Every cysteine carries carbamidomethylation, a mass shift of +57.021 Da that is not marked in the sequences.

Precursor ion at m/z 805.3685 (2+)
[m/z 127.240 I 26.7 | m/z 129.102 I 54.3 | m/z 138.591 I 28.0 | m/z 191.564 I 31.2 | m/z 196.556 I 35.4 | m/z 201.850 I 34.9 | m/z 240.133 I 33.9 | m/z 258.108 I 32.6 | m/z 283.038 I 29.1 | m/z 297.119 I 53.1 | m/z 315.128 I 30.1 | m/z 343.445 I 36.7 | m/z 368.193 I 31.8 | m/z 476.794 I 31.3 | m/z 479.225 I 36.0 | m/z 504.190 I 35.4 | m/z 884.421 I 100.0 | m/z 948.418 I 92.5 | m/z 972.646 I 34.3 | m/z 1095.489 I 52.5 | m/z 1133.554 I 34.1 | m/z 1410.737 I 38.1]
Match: EQGVTFPSGEM[+15.9949]QQR
P(correct): 90%
Modifications: oxidation on M11 | Bonds covered: 4 of 13 | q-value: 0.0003 | Protein: Fatty acid synthase (FASN, A0A671VFH0) | Measured neutral mass: 1608.722 Da
Fragment ions: y8-CH4SO 884.42 | y8 948.42 | b3-H2O 297.12 | y9 1095.49 | b2 258.11 | b3 315.13

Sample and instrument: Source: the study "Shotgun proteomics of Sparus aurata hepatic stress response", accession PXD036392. The sample originates from Sparus aurata. Conditions of this sample: material: liver; trial: overcrowding; time: 54 days. Digestion of the proteins employed trypsin. The mass spectrometer used for acquisition was Q Exactive.